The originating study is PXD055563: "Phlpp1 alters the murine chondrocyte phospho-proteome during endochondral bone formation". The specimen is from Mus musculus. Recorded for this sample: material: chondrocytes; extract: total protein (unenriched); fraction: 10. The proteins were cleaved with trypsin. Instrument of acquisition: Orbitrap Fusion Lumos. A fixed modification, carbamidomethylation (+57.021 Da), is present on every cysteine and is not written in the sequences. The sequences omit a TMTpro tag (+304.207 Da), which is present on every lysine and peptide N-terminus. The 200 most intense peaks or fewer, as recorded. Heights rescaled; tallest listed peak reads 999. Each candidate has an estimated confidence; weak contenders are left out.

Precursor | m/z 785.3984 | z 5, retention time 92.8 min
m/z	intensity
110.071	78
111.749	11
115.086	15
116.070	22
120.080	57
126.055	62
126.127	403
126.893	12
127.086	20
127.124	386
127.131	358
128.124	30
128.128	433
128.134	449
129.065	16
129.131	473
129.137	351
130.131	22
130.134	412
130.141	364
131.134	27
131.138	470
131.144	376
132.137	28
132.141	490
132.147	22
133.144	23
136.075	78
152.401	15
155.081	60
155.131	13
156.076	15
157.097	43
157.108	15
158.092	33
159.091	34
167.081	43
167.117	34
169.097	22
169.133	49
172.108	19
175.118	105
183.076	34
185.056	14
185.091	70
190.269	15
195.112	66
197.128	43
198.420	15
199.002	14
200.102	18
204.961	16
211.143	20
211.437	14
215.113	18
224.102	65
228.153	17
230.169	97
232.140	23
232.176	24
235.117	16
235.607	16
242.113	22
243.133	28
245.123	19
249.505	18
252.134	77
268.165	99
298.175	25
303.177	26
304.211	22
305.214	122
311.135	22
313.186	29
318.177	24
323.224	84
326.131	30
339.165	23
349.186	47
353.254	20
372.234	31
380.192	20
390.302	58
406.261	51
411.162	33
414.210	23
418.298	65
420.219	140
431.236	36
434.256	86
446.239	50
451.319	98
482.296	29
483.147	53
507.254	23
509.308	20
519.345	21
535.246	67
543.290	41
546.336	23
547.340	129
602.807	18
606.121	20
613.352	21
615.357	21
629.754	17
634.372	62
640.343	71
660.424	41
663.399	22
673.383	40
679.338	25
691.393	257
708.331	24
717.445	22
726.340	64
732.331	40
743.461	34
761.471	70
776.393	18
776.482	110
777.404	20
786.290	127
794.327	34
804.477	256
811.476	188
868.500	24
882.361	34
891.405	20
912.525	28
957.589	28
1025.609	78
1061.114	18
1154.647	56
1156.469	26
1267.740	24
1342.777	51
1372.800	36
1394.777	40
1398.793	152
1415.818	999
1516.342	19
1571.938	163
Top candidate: ELSGLPSGPSVGSGPPPPPPGPPPPPISTSSGSDDSASR
How sure: probable, 90%
PTMs: only the fixed ones; Formula: C164[13C]7H269N43[15N]2O60; Calculated monoisotopic mass: 3921.9557 Da; Backbone bonds with an ion: 11 of 38; Species: Mus musculus; Neutral mass: 3921.956 Da
Fragment assignments: 126.127: reporter ion | 127.124: reporter ion | 127.131: reporter ion | 128.124: reporter ion | 128.128: reporter ion | 128.134: reporter ion | 129.131: reporter ion | 129.137: reporter ion | 130.131: reporter ion | 130.134: reporter ion | 130.141: reporter ion | 131.134: reporter ion | 131.138: reporter ion | 131.144: reporter ion | 132.137: reporter ion | 132.141: reporter ion | 132.147: reporter ion | 133.144: reporter ion | 157.108: y1-18 | 158.092: y1-17 | 175.118: y1 | 224.102: int. PSG-18 | 242.113: int. PSG | 245.123: y2-17 | 252.134: int. GPP | 268.165: int. GLP | 298.175: int. LPS | 305.214: intact tag | 339.165: int. PSGP | 349.186: int. GPPP | 406.261: a1 | 420.219: y4 | 434.256: b1 | 446.239: int. PPPPG | 519.345: a2 | 535.246: y5 | 543.290: int. PPPPPG | 547.340: b2 | 634.372: b3 | 663.399: a4 | 673.383: b4-18 | 691.393: b4 | 732.331: y15^2 | 776.482: a5 | 794.327: y8 | 804.477: b5 | 1156.469: y12